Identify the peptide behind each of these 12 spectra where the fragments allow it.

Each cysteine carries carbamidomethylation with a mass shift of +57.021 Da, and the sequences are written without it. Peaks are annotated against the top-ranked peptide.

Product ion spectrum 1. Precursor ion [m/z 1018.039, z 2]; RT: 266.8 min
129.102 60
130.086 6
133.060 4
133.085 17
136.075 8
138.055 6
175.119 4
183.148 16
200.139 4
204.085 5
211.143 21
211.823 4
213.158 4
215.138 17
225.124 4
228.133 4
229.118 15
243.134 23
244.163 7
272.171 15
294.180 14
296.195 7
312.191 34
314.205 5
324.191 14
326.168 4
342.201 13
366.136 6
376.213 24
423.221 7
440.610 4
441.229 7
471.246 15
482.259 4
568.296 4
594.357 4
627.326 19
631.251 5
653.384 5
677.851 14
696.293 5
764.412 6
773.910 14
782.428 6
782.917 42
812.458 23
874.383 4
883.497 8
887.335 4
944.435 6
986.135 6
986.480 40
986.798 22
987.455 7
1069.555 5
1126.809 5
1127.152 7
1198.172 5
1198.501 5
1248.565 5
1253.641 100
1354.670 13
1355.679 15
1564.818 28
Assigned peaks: 175.119 y1, 812.458 y7, 883.497 y8, 1069.555 y10, 1253.641 y12, 627.326 y12^2+, 677.851 y13^2+, 1564.818 y15, 782.917 y15^2+, 243.134 b2, 342.201 b3, 471.246 b4, 568.296 b5, 782.428 b7, 773.910 y15-H2O^2+, 225.124 b2-H2O, 324.191 b3-H2O, 764.412 b7-H2O, 215.138 a2, 314.205 a3, 183.148 internal-PL-CO, 211.143 internal-PL, 213.158 internal-LV, 229.118 internal-VE, 294.180 internal-PLT-H2O, 312.191 internal-PLT, 326.168 internal-VEP
Suggested sequence: ELVEPLTPSGEAPN(deam)QALLR (65%); else ELVEPLTPSGEAPNQ(deam)ALLR (35%)

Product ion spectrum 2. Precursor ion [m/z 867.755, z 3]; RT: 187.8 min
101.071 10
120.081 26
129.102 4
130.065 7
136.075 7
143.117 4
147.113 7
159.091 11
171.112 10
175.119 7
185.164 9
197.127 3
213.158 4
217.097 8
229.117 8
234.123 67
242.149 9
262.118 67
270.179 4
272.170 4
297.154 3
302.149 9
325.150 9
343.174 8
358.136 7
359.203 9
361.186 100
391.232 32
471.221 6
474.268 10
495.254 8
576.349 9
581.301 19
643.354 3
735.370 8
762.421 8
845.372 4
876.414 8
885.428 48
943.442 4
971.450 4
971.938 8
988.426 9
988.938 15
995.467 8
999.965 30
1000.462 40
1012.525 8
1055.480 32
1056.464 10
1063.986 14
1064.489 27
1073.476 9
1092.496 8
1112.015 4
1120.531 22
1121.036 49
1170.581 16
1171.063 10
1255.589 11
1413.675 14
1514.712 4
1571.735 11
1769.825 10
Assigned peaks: 147.113 y1, 391.232 y3, 576.349 y5, 762.421 y6, 1012.525 y8, 1255.589 y11, 1413.675 y13, 1514.712 y14, 1571.735 y15, 1769.825 y17, 885.428 y17^2+, 971.450 y19^2+, 999.965 y20^2+, 1063.986 y21^2+, 1120.531 y22^2+, 262.118 b2, 361.186 b3, 474.268 b4, 129.102 y1-H2O, 876.414 y17-H2O^2+, 1055.480 y21-NH3^2+, 1112.015 y22-NH3^2+, 343.174 b3-H2O, 234.123 a2, 185.164 internal-VI-CO, 213.158 internal-VI, 242.149 internal-IQ, 358.136 internal-QGGD, 101.071 imm. Q, 120.081 imm. F, 136.075 imm. Y, 159.091 imm. W, 1000.462 y20^2+ 13C, 1064.489 y21^2+ 13C, 1121.036 y22^2+ 13C
Suggested sequence: NFVIQGGDPTGTGTGGESYWGKPFK isolated at M+1 (90%)
Modified residues: none
Calculated mass: 2599.2343 Da
Intensity explained: 76%
Order not shown by the fragments: N1-F2, G7-D8, P9-T10, G13-T14, G15-E17, S18-Y19, G21-K22, P23-F24

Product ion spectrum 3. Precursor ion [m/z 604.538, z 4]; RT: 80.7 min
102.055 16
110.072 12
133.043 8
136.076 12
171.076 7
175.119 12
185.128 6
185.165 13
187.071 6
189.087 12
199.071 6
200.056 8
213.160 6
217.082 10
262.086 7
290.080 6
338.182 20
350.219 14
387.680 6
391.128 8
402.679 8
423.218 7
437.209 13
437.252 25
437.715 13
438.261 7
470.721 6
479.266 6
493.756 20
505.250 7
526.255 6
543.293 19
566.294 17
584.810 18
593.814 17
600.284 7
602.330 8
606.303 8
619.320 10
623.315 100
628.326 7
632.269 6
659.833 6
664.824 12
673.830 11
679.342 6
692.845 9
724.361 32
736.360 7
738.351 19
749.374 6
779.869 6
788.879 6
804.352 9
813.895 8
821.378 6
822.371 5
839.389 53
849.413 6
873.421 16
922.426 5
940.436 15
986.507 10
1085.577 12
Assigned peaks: 175.119 y1, 338.182 y2, 437.252 y3, 566.294 y4, 623.315 y5, 724.361 y6, 839.389 y7, 940.436 y8, 470.721 y8^2+, 213.160 b2, 350.219 b3, 479.266 b4, 679.342 b6, 736.360 b7, 873.421 b8, 986.507 b9, 493.756 b9^2+, 1085.577 b10, 543.293 b10^2+, 593.814 b11^2+, 673.830 b12^2+, 738.351 b13^2+, 788.879 b14^2+, 526.255 b14^3+, 821.378 y7-H2O, 922.426 y8-H2O, 584.810 b11-H2O^2+, 664.824 b12-H2O^2+, 779.869 b14-H2O^2+, 185.165 a2, 600.284 precursor-NH3^4+, 187.071 internal-EG, 189.087 internal-TN(deam)-CO, 199.071 internal-TN(deam)-H2O, 217.082 internal-TN(deam), 262.086 internal-TC, 290.080 internal-CE, 391.128 internal-TCE, 102.055 imm. E, 110.072 imm. H, 133.043 imm. C(cam), 136.076 imm. Y
Suggested sequence: VLHEAEGHIVTCETN(deam)TGEVYR (99%)
Modified residues: deamidation on N15
Calculated mass: 2414.1172 Da
Intensity explained: 79%
Order not shown by the fragments: V1-L2, A5-E6

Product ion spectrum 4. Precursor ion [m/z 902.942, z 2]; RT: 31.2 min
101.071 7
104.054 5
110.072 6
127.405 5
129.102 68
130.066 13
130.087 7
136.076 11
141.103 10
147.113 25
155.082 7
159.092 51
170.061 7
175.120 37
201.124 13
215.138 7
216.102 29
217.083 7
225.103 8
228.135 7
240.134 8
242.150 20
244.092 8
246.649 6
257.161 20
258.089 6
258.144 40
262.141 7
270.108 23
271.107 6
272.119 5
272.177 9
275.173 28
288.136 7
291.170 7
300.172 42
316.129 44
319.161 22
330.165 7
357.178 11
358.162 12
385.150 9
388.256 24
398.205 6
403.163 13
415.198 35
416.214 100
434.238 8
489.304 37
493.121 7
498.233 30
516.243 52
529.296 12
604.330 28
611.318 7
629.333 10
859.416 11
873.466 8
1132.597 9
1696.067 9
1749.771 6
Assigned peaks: 147.113 y1, 262.141 y2, 319.161 y3, 416.214 y4, 529.296 y5, 873.466 y8, 1132.597 y10, 316.129 b2, 415.198 b3, 129.102 y1-H2O, 130.087 y1-NH3, 398.205 y4-H2O, 288.136 a2, 270.108 internal-PGD, 358.162 internal-EVE, 104.054 imm. M, 159.092 imm. W
Suggested sequence: WEVEEMKESKLPGDK (99%)
Modified residues: none
Calculated mass: 1803.8713 Da
Intensity explained: 41%
Order not shown by the fragments: W1-E2, M6-K7, E8-K10

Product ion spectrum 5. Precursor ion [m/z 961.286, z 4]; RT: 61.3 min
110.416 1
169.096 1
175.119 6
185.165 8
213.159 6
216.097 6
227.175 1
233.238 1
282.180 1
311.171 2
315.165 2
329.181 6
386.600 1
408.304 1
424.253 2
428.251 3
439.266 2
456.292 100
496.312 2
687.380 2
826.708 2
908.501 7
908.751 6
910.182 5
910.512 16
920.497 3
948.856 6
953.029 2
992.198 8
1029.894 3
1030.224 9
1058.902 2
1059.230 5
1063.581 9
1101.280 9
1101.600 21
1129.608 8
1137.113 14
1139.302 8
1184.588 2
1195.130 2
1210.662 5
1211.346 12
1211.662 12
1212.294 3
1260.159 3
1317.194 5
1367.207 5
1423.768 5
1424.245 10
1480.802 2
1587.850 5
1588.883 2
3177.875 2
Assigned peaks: 175.119 y1, 456.292 y4, 910.182 y25^3+, 992.198 y27^3+, 1029.894 y28^3+, 1063.581 y29^3+, 1101.280 y30^3+, 1210.662 y33^3+, 213.159 b2, 428.251 b4, 953.029 b17^2+, 1129.608 b31^3+, 439.266 y4-NH3, 282.180 b3-H2O, 185.165 a2, 169.096 internal-PA, 216.097 internal-SQ, 227.175 internal-LL, 311.171 internal-SQL-H2O, 315.165 internal-VSQ, 329.181 internal-SQL, 1030.224 y28^3+ 13C
Suggested sequence: IVSQLLTLMDGLKQRAHVIVMAATNRPNSIDPALR (90%)
Modified residues: none
Calculated mass: 3841.1183 Da
Intensity explained: 54%
Order not shown by the fragments: I1-V2, S3-Q4, M9-D10, G11-H17, V18-D31, P32-L34

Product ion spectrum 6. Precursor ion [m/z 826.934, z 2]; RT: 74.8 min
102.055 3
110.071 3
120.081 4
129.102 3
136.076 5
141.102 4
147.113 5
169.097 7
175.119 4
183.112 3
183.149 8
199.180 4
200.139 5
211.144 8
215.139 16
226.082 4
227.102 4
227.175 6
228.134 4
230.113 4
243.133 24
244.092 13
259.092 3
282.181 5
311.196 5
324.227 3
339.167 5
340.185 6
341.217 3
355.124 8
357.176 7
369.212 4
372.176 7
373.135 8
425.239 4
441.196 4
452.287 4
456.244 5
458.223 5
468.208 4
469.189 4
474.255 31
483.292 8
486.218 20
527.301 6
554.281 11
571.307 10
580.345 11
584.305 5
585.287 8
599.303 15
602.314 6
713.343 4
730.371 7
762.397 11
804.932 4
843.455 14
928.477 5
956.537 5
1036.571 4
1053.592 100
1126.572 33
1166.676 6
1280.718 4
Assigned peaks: 147.113 y1, 474.255 y4, 602.314 y5, 730.371 y6, 843.455 y7, 956.537 y8, 1053.592 y9, 527.301 y9^2+, 1166.676 y10, 1280.718 y11, 243.133 b2, 372.176 b3, 486.218 b4, 599.303 b5, 129.102 y1-H2O, 456.244 y4-H2O, 584.305 y5-H2O, 585.287 y5-NH3, 713.343 y6-NH3, 1036.571 y9-NH3, 468.208 b4-H2O, 469.189 b4-NH3, 215.139 a2, 458.223 a4, 571.307 a5, 183.149 internal-LP-CO, 199.180 internal-IL-CO, 200.139 internal-NL-CO, 211.144 internal-LP, 226.082 internal-EN-H2O, 227.175 internal-IL, 228.134 internal-NL, 244.092 internal-EN, 259.092 internal-EE, 324.227 internal-LPI, 339.167 internal-ENL-H2O, 355.124 internal-EEN-H2O, 357.176 internal-ENL, 373.135 internal-EEN, 452.287 internal-PILQ, 483.292 internal-ILQQ, 580.345 internal-PILQQ, 102.055 imm. E
Suggested sequence: LEENLPILQQPTEK isolated at M+1 (90%)
Modified residues: none
Calculated mass: 1650.8829 Da
Intensity explained: 76%
Order not shown by the fragments: L1-E2, P11-E13

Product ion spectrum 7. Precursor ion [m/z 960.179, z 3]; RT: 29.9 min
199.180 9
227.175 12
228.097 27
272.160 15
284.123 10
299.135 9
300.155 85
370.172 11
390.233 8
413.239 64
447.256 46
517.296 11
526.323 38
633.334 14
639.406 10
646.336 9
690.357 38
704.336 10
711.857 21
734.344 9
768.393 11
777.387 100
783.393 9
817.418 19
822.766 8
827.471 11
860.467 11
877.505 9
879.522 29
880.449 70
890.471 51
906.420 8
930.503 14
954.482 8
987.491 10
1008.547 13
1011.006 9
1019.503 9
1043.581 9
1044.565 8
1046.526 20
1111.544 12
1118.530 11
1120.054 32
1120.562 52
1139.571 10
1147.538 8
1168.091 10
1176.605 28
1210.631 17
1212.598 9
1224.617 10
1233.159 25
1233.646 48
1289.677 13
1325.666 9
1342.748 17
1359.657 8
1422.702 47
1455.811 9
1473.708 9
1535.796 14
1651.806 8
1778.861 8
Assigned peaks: 517.296 y4, 646.336 y5, 783.393 y6, 880.449 y7, 1008.547 y8, 1139.571 y9, 1210.631 y10, 1325.666 y11, 1422.702 y12, 711.857 y12^2+, 1535.796 y13, 768.393 y13^2+, 1778.861 y15, 1011.006 y17^2+, 1046.526 y18^2+, 1120.054 y19^2+, 1176.605 y20^2+, 1233.159 y21^2+, 1289.677 y22^2+, 300.155 b3, 413.239 b4, 526.323 b5, 639.406 b6, 1342.748 b12, 1455.811 b13, 1111.544 y19-NH3^2+, 1168.091 y20-NH3^2+, 1224.617 y21-NH3^2+, 272.160 a3, 199.180 internal-II-CO, 227.175 internal-II, 284.123 internal-PDA, 734.344 internal-PHEIQE, 1120.562 y19^2+ 13C
Suggested sequence: DAIILIFANKQDLPDAMKPHEIQEK isolated at M+1 (90%)
Modified residues: none
Calculated mass: 2876.5106 Da
Intensity explained: 56%
Order not shown by the fragments: D1-I3, N9-K10, Q11-D12, I22-K25

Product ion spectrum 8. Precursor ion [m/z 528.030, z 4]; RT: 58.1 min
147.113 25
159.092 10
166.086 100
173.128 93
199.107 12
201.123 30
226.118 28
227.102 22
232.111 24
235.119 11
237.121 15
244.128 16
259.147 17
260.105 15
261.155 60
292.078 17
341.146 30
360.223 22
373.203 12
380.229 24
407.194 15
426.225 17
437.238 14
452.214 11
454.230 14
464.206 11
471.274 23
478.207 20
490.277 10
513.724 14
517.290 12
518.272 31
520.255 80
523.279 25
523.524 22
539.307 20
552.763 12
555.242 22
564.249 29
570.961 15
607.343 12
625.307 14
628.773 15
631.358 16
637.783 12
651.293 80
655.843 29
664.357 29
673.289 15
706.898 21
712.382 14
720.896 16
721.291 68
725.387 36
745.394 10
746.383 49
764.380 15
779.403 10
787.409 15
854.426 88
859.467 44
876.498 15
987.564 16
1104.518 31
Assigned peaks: 147.113 y1, 261.155 y2, 360.223 y3, 520.255 y4, 651.293 y5, 764.380 y6, 1104.518 y9, 552.763 y9^2+, 787.409 y13^2+, 570.961 y14^3+, 876.498 b8, 244.128 y2-NH3, 380.229 b4-H2O, 517.290 b5-H2O, 518.272 b5-NH3, 259.147 b5-H2O^2+, 631.358 b6-NH3, 745.394 b7-H2O, 746.383 b7-NH3, 373.203 b7-H2O^2+, 859.467 b8-NH3, 987.564 b9-NH3, 664.357 b12-NH3^2+, 720.896 b13-NH3^2+, 523.279 precursor-H2O^4+, 523.524 precursor-NH3^4+, 199.107 internal-PE-CO, 227.102 internal-PE, 232.111 internal-CV-CO, 260.105 internal-CV, 292.078 internal-MC, 341.146 internal-PEN, 454.230 internal-PENI
Suggested sequence: QGIVHLDLKPENIMCVNK isolated at M+1 (90%)
Modified residues: only the fixed ones
Calculated mass: 2107.0918 Da
Intensity explained: 51%
Order not shown by the fragments: Q1-V4, L6-L8, P10-N12

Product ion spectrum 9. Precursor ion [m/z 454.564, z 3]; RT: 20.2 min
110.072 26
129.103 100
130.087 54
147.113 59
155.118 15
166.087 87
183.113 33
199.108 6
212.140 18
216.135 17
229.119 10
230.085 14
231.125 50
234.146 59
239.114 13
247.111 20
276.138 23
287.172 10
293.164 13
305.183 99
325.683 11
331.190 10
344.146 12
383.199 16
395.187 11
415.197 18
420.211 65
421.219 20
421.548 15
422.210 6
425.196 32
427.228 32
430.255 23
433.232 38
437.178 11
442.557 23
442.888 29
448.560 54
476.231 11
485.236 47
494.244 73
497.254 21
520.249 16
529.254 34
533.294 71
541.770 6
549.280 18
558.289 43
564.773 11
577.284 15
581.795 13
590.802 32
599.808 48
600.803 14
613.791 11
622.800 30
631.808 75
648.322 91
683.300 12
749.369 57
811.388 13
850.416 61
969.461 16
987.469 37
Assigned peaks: 147.113 y1, 234.146 y2, 305.183 y3, 420.211 y4, 533.294 y5, 648.322 y6, 749.369 y7, 850.416 y8, 987.469 y9, 494.244 y9^2+, 558.289 y10^2+, 631.808 y11^2+, 247.111 b2, 415.197 b7^2+, 529.254 b9^2+, 564.773 b10^2+, 129.103 y1-H2O, 130.087 y1-NH3, 216.135 y2-H2O, 287.172 y3-H2O, 969.461 y9-H2O, 485.236 y9-H2O^2+, 549.280 y10-H2O^2+, 599.808 y11-CH4SO^2+, 622.800 y11-H2O^2+, 183.113 b2-CH4SO, 520.249 b9-H2O^2+, 433.232 precursor-CH4SO^3+, 448.560 precursor-H2O^3+, 229.119 internal-DL, 239.114 internal-HT, 276.138 internal-M(ox)K, 344.146 internal-DLD, 110.072 imm. H
Suggested sequence: VM(ox)KHTTDLDASK (99%)
Modified residues: oxidation on M2
Calculated mass: 1360.6657 Da
Intensity explained: 71%
Order not shown by the fragments: none

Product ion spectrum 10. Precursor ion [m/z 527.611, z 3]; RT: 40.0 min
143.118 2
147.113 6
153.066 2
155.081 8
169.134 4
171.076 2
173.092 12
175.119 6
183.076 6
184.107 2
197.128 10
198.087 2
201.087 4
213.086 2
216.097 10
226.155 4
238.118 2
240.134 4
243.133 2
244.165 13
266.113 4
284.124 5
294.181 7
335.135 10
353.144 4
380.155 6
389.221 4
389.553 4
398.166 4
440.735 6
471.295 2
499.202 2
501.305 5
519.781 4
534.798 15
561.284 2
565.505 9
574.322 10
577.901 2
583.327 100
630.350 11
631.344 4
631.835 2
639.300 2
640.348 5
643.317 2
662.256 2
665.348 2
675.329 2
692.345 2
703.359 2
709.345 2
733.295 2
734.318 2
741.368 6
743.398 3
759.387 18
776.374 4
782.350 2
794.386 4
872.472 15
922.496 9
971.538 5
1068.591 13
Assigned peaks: 147.113 y1, 244.165 y2, 501.305 y4, 630.350 y5, 759.387 y6, 872.472 y7, 971.538 y8, 1068.591 y9, 534.798 y9^2+, 583.327 y10^2+, 640.348 y11^2+, 201.087 b2, 709.345 b7, 226.155 y2-H2O, 574.322 y10-H2O^2+, 631.344 y11-H2O^2+, 631.835 y11-NH3^2+, 183.076 b2-H2O, 284.124 b3-H2O, 398.166 b4-H2O, 173.092 a2, 169.134 internal-PV-CO, 197.128 internal-PV, 198.087 internal-TN-H2O, 216.097 internal-TN, 243.133 internal-IQ(deam), 294.181 internal-PPV, 665.348 internal-PPVIQ(deam)E
Suggested sequence: EATNPPVIQ(deam)EEKPK (99%)
Modified residues: deamidation on Q9
Calculated mass: 1579.8094 Da
Intensity explained: 69%
Order not shown by the fragments: E1-A2, E11-K12

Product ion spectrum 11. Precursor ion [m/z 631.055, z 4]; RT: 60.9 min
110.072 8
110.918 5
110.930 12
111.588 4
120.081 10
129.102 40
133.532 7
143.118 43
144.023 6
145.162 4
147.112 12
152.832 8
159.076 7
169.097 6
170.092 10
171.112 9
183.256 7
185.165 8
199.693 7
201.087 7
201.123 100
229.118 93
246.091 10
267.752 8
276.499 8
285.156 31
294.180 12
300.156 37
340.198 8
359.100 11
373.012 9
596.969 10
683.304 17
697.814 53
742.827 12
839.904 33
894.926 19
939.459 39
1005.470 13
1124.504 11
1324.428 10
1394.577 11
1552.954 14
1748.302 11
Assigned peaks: 147.112 y1, 294.180 y2, 683.304 y5, 697.814 y11^2+, 229.118 b2, 300.156 b3, 129.102 y1-H2O, 894.926 y15-H2O^2+, 201.123 a2, 143.118 internal-AV-CO, 171.112 internal-AV, 201.087 internal-EA, 246.091 internal-NM, 285.156 internal-AVN, 110.072 imm. H, 120.081 imm. F
Suggested sequence: VEAVNMAEGIIHDTETKMEEFK (90%)
Modified residues: none
Calculated mass: 2520.1876 Da
Intensity explained: 63%
Order not shown by the fragments: V1-E2, V4-I11, H12-K17, M18-E20

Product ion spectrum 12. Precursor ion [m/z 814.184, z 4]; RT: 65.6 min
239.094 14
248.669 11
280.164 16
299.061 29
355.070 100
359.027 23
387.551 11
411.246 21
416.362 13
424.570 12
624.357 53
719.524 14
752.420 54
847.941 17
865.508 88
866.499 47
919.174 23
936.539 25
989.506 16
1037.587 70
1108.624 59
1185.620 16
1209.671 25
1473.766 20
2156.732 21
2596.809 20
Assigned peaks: 411.246 y3, 624.357 y5, 752.420 y6, 865.508 y7, 936.539 y8, 1037.587 y9, 1108.624 y10, 1209.671 y11, 1185.620 y21^2+
Suggested sequence: SSNPLSLLASVHQLQGFTYTATAIQNVVHR isolated at M+1 (85%)
Modified residues: none
Calculated mass: 3251.7051 Da
Intensity explained: 50%
Order not shown by the fragments: S1-A9, S10-Y19, N26-V27, V28-R30

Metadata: The sample was obtained from Homo sapiens. Digestion enzyme: trypsin. Ions fragmented via HCD.